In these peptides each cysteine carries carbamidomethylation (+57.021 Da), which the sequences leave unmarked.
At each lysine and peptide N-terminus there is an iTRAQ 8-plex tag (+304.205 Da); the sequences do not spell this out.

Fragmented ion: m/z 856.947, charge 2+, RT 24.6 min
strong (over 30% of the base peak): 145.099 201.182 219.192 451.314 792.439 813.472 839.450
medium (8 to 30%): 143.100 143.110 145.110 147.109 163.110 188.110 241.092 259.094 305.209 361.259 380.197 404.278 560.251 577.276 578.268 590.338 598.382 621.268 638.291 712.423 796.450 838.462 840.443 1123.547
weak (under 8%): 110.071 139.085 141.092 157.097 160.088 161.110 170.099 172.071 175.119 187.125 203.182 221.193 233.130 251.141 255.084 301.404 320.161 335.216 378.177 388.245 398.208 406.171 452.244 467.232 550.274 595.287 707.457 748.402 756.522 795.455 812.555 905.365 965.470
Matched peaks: no assignments
Peptide: not identified
Observed mass: 1711.879 Da

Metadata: Species sampled: Penaeus vannamei. Conditions of this sample: material: hepatopancreas; treatment: white spot syndrome virus infection; time: 12 h post infection. Proteins were proteolysed with trypsin. For these measurements the instrument was Q Exactive HF.